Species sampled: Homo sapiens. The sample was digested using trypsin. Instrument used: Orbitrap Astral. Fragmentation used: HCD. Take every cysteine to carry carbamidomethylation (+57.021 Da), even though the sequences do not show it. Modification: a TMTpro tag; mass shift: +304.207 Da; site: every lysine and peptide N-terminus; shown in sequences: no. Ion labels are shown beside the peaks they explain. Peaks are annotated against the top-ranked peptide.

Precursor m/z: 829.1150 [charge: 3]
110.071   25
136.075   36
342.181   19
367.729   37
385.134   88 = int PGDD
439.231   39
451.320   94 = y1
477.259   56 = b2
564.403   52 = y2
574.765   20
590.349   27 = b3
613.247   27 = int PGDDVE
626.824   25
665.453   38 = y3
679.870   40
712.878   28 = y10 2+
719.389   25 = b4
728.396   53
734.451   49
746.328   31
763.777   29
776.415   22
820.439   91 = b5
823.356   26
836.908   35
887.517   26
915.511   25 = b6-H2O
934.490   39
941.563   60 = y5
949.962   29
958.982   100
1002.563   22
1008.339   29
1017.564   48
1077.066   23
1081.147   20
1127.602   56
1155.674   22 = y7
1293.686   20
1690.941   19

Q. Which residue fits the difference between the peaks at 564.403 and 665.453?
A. The two peaks differ by 101.050; this matches threonine (T), residue mass 101.048.

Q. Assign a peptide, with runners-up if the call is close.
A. GDLETLQPGDDVEFTIK
Confidence: 99%
Close rivals: n/a

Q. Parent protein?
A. Cold shock domain-containing protein E1 (CSDE1, O75534), residues 218 to 234.